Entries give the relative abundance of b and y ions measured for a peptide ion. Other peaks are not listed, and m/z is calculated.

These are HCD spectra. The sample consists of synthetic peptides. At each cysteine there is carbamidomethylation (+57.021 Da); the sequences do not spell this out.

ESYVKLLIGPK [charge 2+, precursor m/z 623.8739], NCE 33
147.113 5 y1
217.082 13 b2
244.166 22 y2
301.187 50 y3
380.145 24 b3
384.771 9 y7++
414.271 21 y4
434.305 11 y8++
479.214 4 b4
515.837 31 y9++
527.355 21 y5
559.353 36 y10++
640.439 53 y6
720.393 7 b6
768.534 100 y7
833.477 6 b7
867.603 47 y8
946.561 3 b8
1003.582 4 b9
1030.666 18 y9
1117.698 4 y10

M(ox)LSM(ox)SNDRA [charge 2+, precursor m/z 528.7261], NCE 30
246.156 6 y2
261.127 45 b2
348.159 8 b3
361.183 6 y3
398.666 10 y7++
455.208 3 y8++
475.226 5 y4
562.258 27 y5
709.293 22 y6
796.325 100 y7
909.409 12 y8

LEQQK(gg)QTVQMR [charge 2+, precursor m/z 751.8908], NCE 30
175.119 23 y1
243.134 21 b2
306.159 30 y2
371.193 26 b3
434.218 71 y3
435.227 9 b6++
499.251 18 b4
533.286 32 y4
566.798 9 y8++
630.828 27 y9++
634.334 54 y5
695.349 30 y10++
741.389 16 b5
762.393 100 y6
1004.531 70 y7
1132.589 44 y8
1260.648 18 y9

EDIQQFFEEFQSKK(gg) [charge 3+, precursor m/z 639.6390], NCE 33
245.077 37 b2
261.156 35 y1
358.161 13 b3
389.251 37 y2
476.283 100 y3
486.219 12 b4
604.341 49 y4
614.278 27 b5
652.320 11 y9++
716.349 13 y10++
751.410 83 y5
761.346 31 b6
880.452 64 y6
1009.495 66 y7
1156.563 40 y8
1303.632 18 y9

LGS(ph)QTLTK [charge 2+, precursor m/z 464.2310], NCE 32
147.113 69 y1
171.113 58 b2
248.160 100 y2
338.111 9 b3
361.245 43 y3
462.292 59 y4
567.217 3 b5
590.351 21 y5
757.349 23 y6
814.371 45 y7

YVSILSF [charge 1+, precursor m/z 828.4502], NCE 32
166.086 6 y1
253.118 24 y2
263.139 90 b2
350.171 100 b3
366.202 10 y3
463.255 22 b4

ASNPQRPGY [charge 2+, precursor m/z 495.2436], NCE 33
159.076 5 b2
182.081 2 y1
273.119 2 b3
336.155 10 y3
359.188 43 y6++
416.209 2 y7++
492.257 11 y4
620.315 12 y5
654.332 5 b6
717.368 100 y6
831.411 11 y7
918.443 2 y8

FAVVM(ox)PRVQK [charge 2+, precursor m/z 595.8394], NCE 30
147.113 20 y1
219.113 95 b2
275.171 4 y2
318.181 51 b3
387.718 11 y6++
417.250 9 b4
437.252 32 y7++
486.787 57 y8++
522.305 22 y9++
627.394 100 y5
774.429 67 y6
873.497 78 y7
972.566 38 y8
1043.603 11 y9
1044.566 12 b9

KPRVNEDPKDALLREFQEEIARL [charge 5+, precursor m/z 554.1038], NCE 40
132.102 4 y1
226.155 48 b2
236.666 1 y4++
288.203 10 y2
298.187 3 b5++
359.240 90 y3
362.709 4 b6++
382.256 3 b3
420.222 84 b7++
468.749 3 b8++
472.324 71 y4
532.796 3 b9++
587.992 3 b15+++
590.309 4 b10++
595.367 4 b5
601.367 39 y5
611.007 7 y15+++
625.828 3 b11++
637.015 6 b16+++
643.358 16 y16+++
645.844 16 y10++
679.701 3 b17+++
682.370 1 b12++
702.386 32 y11++
724.410 7 b6
730.409 28 y6
738.912 6 b13++
758.928 17 y12++
794.446 55 y13++
803.424 3 b20+++
839.437 61 b7
851.960 100 y14++
858.468 7 y7
916.007 30 y15++
936.490 3 b8
955.018 3 b16++
1005.536 4 y8
1134.579 4 y9

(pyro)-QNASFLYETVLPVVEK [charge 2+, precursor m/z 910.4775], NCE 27
147.113 5 y1
276.155 12 y2
297.119 19 b3
375.224 24 y3
384.151 27 b4
531.220 63 b5
571.345 100 y5
644.304 80 b6
684.429 56 y6
718.905 2 y12++
783.497 19 y7
807.367 25 b7
884.545 43 y8
936.410 7 b8
1013.588 68 y9
1037.457 5 b9
1176.651 93 y10
1289.735 36 y11
1436.804 4 y12

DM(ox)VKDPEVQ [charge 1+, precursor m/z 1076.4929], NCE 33
147.076 5 y1
246.145 18 y2
263.070 99 b2
362.138 38 b3
472.240 50 y4
490.233 14 b4
587.267 21 y5
605.260 100 b5
702.313 2 b6
715.362 25 y6
814.430 6 y7
831.355 13 b7
930.424 17 b8
961.466 2 y8

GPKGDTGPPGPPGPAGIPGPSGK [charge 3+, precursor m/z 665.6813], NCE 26
155.081 2 b2
271.650 6 y6++
283.176 2 b3
355.677 9 b8++
388.219 2 y4
404.203 5 b9++
432.714 17 b10++
440.748 12 y10++
445.241 3 y5
455.225 3 b5
481.241 16 b11++
517.785 6 y12++
529.767 4 b12++
542.293 54 y6
556.273 6 b6
558.278 9 b13++
566.311 100 y13++
594.822 1 y14++
613.294 28 b7
642.323 2 b15++
643.349 11 y15++
655.377 1 y7
670.833 4 b16++
691.875 17 y16++
710.347 9 b8
712.399 8 y8
720.386 5 y17++
727.375 16 b17++
770.910 2 y18++
783.436 2 y9
807.400 3 b9
856.934 1 y20++
864.421 64 b10
880.489 18 y10
937.510 11 y11
961.474 3 b11
1034.563 53 y12
1115.548 7 b13
1131.616 8 y13
1188.637 7 y14
1285.690 7 y15
1453.743 2 b17

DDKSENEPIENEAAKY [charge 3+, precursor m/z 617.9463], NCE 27
182.081 25 y1
231.061 11 b2
310.176 40 y2
345.140 8 b6++
348.172 2 y6++
359.156 4 b3
381.213 17 y3
409.662 24 b7++
412.693 3 y7++
446.188 5 b4
452.250 21 y4
458.188 47 b8++
514.730 4 b9++
517.761 100 y9++
575.231 17 b5
579.251 3 b10++
581.293 13 y5
582.283 3 y10++
636.273 2 b11++
689.274 34 b6
695.336 43 y6
700.794 7 b12++
736.313 1 b13++
811.389 2 y14++
818.316 90 b7
824.378 83 y7
915.369 4 b8
937.463 22 y8
1028.453 12 b9
1034.515 38 y9
1157.496 3 b10